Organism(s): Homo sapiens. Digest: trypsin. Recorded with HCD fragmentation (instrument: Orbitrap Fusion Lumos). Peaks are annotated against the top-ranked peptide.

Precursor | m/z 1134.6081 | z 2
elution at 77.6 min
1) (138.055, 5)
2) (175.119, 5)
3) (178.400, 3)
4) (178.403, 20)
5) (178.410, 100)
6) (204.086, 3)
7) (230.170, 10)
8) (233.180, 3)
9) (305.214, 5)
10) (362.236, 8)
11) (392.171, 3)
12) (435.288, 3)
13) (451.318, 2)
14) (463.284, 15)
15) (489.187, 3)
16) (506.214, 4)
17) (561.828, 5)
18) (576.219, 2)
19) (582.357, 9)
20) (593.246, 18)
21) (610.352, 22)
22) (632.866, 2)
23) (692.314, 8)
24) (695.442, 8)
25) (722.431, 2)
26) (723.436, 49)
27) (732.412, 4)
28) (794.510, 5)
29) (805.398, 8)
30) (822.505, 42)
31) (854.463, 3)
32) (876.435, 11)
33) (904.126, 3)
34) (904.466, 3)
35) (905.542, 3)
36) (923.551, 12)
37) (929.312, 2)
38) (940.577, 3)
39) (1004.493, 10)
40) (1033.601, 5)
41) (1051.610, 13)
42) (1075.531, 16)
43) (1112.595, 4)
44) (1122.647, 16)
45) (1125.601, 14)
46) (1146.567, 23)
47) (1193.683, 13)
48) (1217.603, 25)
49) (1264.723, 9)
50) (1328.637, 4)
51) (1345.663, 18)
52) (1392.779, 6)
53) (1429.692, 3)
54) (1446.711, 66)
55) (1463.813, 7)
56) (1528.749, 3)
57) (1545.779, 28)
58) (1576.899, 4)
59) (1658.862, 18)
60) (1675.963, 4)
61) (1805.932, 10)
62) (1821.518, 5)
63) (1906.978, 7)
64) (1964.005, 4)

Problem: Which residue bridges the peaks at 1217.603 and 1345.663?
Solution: Gap: 128.060 | Match: glutamine (Q) | Residue mass: 128.059

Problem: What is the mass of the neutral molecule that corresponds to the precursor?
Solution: Result 2267.202 Da; calc: (m/z − 1.00728) × 2.

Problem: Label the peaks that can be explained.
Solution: y1 at 175.119; tag ion at 305.214; b1 at 362.236; y3 at 392.171; a2 at 435.288; b2 at 463.284; y4-NH3 at 489.187; y4 at 506.214; y5-NH3 at 576.219; a3 at 582.357; y5 at 593.246; b3 at 610.352; y6 at 692.314; a4 at 695.442; b4 at 723.436; a5 at 794.510; y7 at 805.398; b5 at 822.505; y8 at 876.435; b6-H2O at 905.542; b6 at 923.551; y9 at 1004.493; b7-H2O at 1033.601; b7 at 1051.610; y10 at 1075.531; b8 at 1122.647; prec-H2O++ at 1125.601; y11 at 1146.567; b9 at 1193.683; y12 at 1217.603; b10 at 1264.723; y13-NH3 at 1328.637; y13 at 1345.663; b11 at 1392.779; y14-NH3 at 1429.692; y14 at 1446.711; b12 at 1463.813; y15-NH3 at 1528.749; y15 at 1545.779; b13 at 1576.899; y16 at 1658.862; b14 at 1675.963; y17 at 1805.932; y18 at 1906.978

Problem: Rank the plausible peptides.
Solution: (+304.21)-GTFLVTQAAAQALVSNGC(+57.02)R
Confidence: confident, 99%

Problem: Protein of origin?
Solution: (3R)-3-hydroxyacyl-CoA dehydrogenase (HSD17B8, Q92506), residues 130 to 148.